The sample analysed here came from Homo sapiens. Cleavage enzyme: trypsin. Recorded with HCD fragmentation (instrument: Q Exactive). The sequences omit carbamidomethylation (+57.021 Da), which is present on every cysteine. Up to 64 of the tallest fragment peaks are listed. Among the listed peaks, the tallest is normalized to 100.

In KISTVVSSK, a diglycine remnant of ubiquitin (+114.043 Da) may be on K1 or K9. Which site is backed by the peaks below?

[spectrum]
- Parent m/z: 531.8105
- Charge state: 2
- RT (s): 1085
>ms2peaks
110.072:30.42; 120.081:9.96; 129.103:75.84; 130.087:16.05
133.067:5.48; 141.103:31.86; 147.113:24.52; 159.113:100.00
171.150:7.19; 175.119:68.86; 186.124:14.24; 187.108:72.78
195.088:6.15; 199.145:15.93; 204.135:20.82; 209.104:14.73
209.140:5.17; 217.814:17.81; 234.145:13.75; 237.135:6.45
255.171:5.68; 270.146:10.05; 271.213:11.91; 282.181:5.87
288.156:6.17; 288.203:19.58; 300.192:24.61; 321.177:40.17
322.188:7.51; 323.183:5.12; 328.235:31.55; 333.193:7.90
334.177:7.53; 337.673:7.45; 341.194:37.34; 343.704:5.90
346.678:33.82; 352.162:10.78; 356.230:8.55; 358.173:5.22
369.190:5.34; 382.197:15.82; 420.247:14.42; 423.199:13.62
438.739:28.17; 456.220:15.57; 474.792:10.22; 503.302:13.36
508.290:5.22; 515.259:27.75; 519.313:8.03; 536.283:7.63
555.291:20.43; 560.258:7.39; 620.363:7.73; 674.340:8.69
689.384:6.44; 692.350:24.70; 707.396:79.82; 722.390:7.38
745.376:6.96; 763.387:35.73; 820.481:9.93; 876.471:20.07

The modification lies on K1, hence K[GG]ISTVVSSK. Placement on K1 fits y1 at 147.113, y3 at 321.177 and y7 at 707.396; placement on K9 does not.

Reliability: 0.99
Labelled peaks:
ion	m/z
y1-18	129.10
y1-17	130.09
y1	147.11
y2	234.15
internal STV-18	270.15
internal TVV-18	282.18
internal STV	288.16
internal TVV	300.19
y3	321.18
a2	328.24
b2	356.23
y4	420.25
y5	519.31
y6	620.36
y7-18	689.38
y7	707.40
y8	820.48